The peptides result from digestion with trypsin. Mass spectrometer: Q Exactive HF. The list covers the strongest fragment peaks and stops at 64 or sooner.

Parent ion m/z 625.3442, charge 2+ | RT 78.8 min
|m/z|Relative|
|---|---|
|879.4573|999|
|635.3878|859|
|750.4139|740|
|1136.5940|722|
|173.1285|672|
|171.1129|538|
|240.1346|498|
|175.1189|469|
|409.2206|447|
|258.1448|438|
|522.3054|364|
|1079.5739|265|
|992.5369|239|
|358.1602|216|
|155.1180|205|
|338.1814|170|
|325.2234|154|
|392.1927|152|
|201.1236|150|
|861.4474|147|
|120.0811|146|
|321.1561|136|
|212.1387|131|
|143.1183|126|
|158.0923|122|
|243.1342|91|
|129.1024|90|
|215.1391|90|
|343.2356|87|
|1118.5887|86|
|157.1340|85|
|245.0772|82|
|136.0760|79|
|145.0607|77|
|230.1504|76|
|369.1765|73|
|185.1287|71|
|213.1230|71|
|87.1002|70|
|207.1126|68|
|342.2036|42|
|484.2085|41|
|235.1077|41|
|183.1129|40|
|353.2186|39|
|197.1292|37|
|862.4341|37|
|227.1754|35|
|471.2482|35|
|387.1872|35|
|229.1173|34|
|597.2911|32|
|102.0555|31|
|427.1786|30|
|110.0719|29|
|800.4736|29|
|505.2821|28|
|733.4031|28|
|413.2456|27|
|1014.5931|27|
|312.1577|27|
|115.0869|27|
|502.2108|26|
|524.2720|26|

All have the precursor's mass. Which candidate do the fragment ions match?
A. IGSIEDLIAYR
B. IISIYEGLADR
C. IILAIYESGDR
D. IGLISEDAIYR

A - IGSIEDLIAYR.

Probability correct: 0.99
Peak assignments:
ion	m/z
imm(E)	102.0555
imm(Y)	136.0760
a2	143.1183
int GS	145.0607
int IA-28	157.1340
y1-17	158.0923
b2	171.1129
int SI-28	173.1285
y1	175.1189
int SI-18	183.1129
int IA	185.1287
int SI	201.1236
int AY-28	207.1126
int IE-28	215.1391
int LI	227.1754
int DL	229.1173
a3	230.1504
int AY	235.1077
b3-18	240.1346
int IE	243.1342
int ED	245.0772
b3	258.1448
y2-17	321.1561
y2	338.1814
int DLI	342.2036
b4-18	353.2186
int IED	358.1602
int GSIE	387.1872
y3-17	392.1927
y3	409.2206
int IEDL	471.2482
y4-17	505.2821
y4	522.3054
b6-18	597.2911
y5	635.3878
y6	750.4139
y7-18	861.4474
y7-17	862.4341
y7	879.4573
y8	992.5369
y9	1079.5739
y10-18	1118.5887
y10	1136.5940